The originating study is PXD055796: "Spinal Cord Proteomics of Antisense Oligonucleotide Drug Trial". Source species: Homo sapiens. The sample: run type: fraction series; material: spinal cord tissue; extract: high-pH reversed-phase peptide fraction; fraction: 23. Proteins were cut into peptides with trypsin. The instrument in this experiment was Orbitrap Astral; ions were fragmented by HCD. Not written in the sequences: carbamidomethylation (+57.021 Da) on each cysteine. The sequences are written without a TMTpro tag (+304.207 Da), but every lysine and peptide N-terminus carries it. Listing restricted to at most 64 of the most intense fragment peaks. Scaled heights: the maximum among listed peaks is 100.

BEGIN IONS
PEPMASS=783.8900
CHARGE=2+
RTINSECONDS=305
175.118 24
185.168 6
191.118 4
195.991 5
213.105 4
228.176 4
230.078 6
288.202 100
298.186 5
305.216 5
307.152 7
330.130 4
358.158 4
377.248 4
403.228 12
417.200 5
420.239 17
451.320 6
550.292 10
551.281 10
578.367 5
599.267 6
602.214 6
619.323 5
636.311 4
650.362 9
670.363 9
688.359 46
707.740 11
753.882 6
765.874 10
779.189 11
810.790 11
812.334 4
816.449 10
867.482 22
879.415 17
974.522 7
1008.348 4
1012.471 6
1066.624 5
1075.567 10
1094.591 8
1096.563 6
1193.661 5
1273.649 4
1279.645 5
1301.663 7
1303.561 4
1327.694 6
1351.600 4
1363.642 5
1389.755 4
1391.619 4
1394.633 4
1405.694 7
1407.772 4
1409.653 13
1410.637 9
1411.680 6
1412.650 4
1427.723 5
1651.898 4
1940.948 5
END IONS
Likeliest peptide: DMVNDGVEDLR
Posterior probability: 99%
Modifications: only the fixed ones; Elemental formula: C58[13C]7H108N16[15N]2O24S; Monoisotopic mass: 1565.7680 Da; Backbone bonds with an ion: 6 of 10; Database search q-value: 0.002; From protein: Glutathione S-transferase P (GSTP1, P09211); Precursor neutral mass: 1565.765 Da
Ions assigned:
- y1+, 175.118
- internal-ND, 230.078
- y2+, 288.202
- internal-EDL, 358.158
- y3+, 403.228
- b1+, 420.239
- b2+, 551.281
- y6+, 688.359
- b5+, 879.415